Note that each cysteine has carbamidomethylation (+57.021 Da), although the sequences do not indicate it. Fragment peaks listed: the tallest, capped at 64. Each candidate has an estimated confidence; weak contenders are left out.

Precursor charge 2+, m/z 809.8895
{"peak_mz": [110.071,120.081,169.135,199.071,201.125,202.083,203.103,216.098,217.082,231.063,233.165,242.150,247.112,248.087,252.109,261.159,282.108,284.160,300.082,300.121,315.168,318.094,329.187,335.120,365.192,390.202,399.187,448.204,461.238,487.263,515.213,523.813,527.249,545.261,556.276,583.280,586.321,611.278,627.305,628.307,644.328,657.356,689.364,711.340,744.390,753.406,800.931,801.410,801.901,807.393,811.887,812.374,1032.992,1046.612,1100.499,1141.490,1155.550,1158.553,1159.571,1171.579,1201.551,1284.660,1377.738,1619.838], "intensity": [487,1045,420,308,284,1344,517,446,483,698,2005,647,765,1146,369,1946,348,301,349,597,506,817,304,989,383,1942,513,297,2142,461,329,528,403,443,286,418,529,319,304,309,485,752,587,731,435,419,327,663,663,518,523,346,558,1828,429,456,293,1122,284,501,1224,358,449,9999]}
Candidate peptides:
1) FLEAPVSGNQQLSND | 99%
Modified residues: none
Calculated mass: 1617.7635 Da
Error: +0.6 ppm
Intensity explained: 36%
Backbone bonds with an ion: 9 of 14
Protein: Cytokine-like nuclear factor N-PAC (GLYR1, Q49A26)
Location: 382-396
Taxon: Homo sapiens
Precursor neutral mass: 1617.764 Da
Order not shown by the fragments: F1-L2, P5-V6, N9-Q11, N14-D15
Annotated peaks:
461.238 b4
233.165 a2
261.159 b2
390.202 b3
248.087 y2
1158.553 y11
120.081 Imm-F
335.120 y3
318.094 y3-17
657.356 b6
231.063 y2-17
801.410 b8
315.168 internal LSN
1171.579 b11
744.390 b7
583.280 internal PVSGNQ
1284.660 b12
284.160 internal PVS
448.204 y4

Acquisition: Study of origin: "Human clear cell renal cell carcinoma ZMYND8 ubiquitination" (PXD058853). Origin (species): Homo sapiens. Digestion enzyme: trypsin. MS/MS acquired on LTQ Orbitrap Elite. Where isotope peaks gave a fragment's charge, it was converted to its singly charged m/z.